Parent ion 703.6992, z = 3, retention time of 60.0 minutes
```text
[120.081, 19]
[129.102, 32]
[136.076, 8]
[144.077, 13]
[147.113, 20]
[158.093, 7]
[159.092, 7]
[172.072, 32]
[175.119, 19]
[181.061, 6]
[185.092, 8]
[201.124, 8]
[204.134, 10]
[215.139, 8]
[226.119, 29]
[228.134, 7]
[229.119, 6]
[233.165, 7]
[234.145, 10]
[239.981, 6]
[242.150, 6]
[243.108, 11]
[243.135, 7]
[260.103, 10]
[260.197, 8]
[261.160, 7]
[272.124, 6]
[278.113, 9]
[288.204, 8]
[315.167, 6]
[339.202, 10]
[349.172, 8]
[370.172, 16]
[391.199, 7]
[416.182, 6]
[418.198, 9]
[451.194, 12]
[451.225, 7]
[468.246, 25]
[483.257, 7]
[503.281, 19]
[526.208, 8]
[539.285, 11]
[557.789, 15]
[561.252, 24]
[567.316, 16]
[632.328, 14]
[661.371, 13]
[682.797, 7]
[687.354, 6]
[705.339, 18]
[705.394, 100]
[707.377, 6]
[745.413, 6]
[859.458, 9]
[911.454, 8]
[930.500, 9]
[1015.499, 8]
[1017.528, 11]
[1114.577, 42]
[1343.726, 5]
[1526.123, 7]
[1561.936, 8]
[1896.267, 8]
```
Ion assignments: y1 +K = 147.11, y2 +G = 204.13, y5 +GLE = 503.28, y6 +E = 632.33, y7 +I = 745.41, y8 +N = 859.46, y9 +A = 930.50, y10 +S = 1017.53, y11 +P = 1114.58, y11(2+) = 557.79, b1 +(carb)-Q = 172.07, b2 +A = 243.11, y1-H2O = 129.10, y3-H2O = 315.17, y5-H2O(2+) = 243.14, b4-NH3 = 451.19, a1 = 144.08, int(PQL) = 339.20, int(PSAN) = 370.17, int(PQLE) = 468.25, int(PSANI) = 483.26, int(PQLEV) = 567.32
Ranking: {"(carb)-QAPQLEVSVPSANIEGLEGK": "99%"}
Modified residues: carbamylation on the N-terminus; Theoretical neutral mass: 2108.0750 Da; From protein: Neuroblast differentiation-associated protein AHNAK (AHNAK, Q09666); Taxon: Homo sapiens; Measured neutral mass: 2108.076 Da

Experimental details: The sample comes from Homo sapiens. Conditions of this sample: clinical group: histologically normal; time: adult; material: monocytes; extract: basic reversed-phase peptide fractionation; method: basic reversed-phase fractionation, LTQ Orbitrap Elite; fraction: 08. Dissociation method: HCD.